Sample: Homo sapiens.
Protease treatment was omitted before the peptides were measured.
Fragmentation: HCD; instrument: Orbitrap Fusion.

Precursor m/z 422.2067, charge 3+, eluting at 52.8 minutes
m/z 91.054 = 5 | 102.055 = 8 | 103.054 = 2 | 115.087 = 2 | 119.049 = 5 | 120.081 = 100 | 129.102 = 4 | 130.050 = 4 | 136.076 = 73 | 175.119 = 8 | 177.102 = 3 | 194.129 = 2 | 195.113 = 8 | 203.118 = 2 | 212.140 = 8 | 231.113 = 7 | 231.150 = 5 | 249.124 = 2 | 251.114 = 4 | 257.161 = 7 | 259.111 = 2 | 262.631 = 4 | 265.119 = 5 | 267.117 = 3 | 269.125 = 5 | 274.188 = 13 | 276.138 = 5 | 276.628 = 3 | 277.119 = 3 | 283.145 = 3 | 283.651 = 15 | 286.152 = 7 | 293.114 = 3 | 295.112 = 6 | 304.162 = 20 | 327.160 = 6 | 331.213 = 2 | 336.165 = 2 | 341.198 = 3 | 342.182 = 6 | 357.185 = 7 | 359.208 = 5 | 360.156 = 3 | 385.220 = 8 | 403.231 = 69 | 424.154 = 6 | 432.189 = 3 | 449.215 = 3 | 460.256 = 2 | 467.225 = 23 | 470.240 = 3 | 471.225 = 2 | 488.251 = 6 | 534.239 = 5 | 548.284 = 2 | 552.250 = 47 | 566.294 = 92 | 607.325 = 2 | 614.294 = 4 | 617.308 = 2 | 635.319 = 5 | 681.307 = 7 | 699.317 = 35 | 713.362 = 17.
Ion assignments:
mz,ion
274.19,y2 +RV
403.23,y3 +E
566.29,y4 +Y
283.65,y4++
713.36,y5 +F
357.19,y5++
276.14,b2 +KM[Oxidation]
552.25,b4 +FE
276.63,b4++
699.32,b5 +F
257.16,y2-NH3
385.22,y3-H2O
548.28,y4-H2O
212.14,b2-CH4SO
259.11,b2-NH3
359.21,b3-CH4SO
488.25,b4-CH4SO
534.24,b4-H2O
635.32,b5-CH4SO
681.31,b5-H2O
249.12,int(FE-CO)
265.12,int(YE-CO)
267.12,int(M[Oxidation]F-CO)
277.12,int(FE)
286.15,int(ER)
293.11,int(YE)
295.11,int(M[Oxidation]F)
424.15,int(M[Oxidation]FE)
449.22,int(YER)
102.06,immonium E
120.08,immonium F
136.08,immonium Y
Best match: KM[Oxidation]FEFYERV (99%)
Modified residues: oxidation on M2 | Molecular formula: C59H85N13O16S | Share of listed intensity explained: 79% | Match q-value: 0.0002 | Neutral mass: 1263.598 Da | Order not shown by the fragments: K1-M2, F3-E4, R8-V9